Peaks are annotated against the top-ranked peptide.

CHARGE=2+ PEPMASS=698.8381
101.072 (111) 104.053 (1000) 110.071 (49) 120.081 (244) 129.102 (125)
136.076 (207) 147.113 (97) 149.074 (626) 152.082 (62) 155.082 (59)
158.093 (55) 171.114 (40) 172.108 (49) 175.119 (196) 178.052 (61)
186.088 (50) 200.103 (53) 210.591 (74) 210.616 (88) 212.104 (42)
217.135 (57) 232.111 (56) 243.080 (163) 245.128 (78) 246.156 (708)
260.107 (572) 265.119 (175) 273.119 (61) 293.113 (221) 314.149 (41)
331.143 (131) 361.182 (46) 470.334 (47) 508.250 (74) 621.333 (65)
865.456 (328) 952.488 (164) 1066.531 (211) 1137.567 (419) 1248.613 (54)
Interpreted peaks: 101.072 -> imm Q; 104.053 -> imm M; 120.081 -> imm F; 158.093 -> y_1-NH3; 172.108 -> QA-CO internal; 175.119 -> y_1; 186.088 -> AN internal; 200.103 -> QA internal; 217.135 -> PF-CO internal; 232.111 -> a_2; 243.080 -> b_2-NH3; 245.128 -> PF internal; 246.156 -> y_2; 260.107 -> b_2; 273.119 -> ANS internal; 331.143 -> b_3; 361.182 -> y_3; 508.250 -> y_4; 621.333 -> y_5; 865.456 -> y_7; 952.488 -> y_8; 1066.531 -> y_9; 1137.567 -> y_10
Best match: MQANSPFLFDAR
Posterior probability: 0.99
PTMs: none
Chemical formula: C62H93N17O18S
Calculated mass: 1395.6605 Da
Error: +0.8 ppm
Explained intensity: 70%
Protein: DUF2249 domain-containing protein (PHG234, Q7WXA3)
Position in protein: 1-12
Protein's organism: Cupriavidus necator
Precursor neutral mass: 1395.662 Da
Order not shown by the fragments: M1-Q2, P6-F7

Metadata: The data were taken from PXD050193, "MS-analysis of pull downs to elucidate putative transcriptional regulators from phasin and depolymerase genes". This sample is of Cupriavidus necator H16 origin. Sample conditions: strain: Re2058/pCB113 (derived from H16); material: promoter pull-down eluate from crude protein extract; medium: mineral salts medium with canola oil and urea; treatment: promoter DNA pull-down. Peptides were produced with trypsin as the protease. Measurements were performed with Q Exactive HF as the instrument. Fragment m/z values are singly charged equivalents where a charge could be assigned, and as recorded otherwise.